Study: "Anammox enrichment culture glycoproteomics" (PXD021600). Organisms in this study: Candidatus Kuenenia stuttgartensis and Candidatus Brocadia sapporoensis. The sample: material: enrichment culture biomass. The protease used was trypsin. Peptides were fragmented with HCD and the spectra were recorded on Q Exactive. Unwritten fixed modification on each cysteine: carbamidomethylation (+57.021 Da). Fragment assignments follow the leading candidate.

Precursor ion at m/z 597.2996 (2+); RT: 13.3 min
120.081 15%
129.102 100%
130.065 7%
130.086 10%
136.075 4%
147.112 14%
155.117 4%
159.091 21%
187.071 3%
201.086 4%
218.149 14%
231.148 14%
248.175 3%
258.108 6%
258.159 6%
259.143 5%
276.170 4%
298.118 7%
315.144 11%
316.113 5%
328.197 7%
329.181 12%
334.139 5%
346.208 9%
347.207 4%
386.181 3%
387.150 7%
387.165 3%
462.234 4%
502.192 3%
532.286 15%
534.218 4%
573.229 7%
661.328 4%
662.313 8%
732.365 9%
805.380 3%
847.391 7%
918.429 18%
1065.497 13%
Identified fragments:
  147.112 y_1 +K
  218.149 y_2 +A
  346.208 y_3 +Q
  532.286 y_4 +W
  661.328 y_5 +E
  732.365 y_6 +A
  847.391 y_7 +D
  918.429 y_8 +A
  1065.497 y_9 +F
  276.170 b_2 +KF
  347.207 b_3 +A
  462.234 b_4 +D
  662.313 b_6 +AE
  129.102 y_1-H2O
  130.086 y_1-NH3
  328.197 y_3-H2O
  329.181 y_3-NH3
  258.159 b_2-H2O
  259.143 b_2-NH3
  248.175 a_2
  187.071 internal AD
  201.086 internal AE
  258.108 internal ADA
  315.144 internal WQ
  316.113 internal DAE
  334.139 internal FAD
  386.181 internal WQA
  387.150 internal ADAE
  387.165 internal AEW
  502.192 internal DAEW
  120.081 immonium F
  159.091 immonium W
Best candidate: KFADAEWQAK [firm]
Elemental formula: C55H80N14O16
Bond coverage: 9 of 9
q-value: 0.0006
Precursor neutral mass: 1192.585 Da
Order not shown by the fragments: none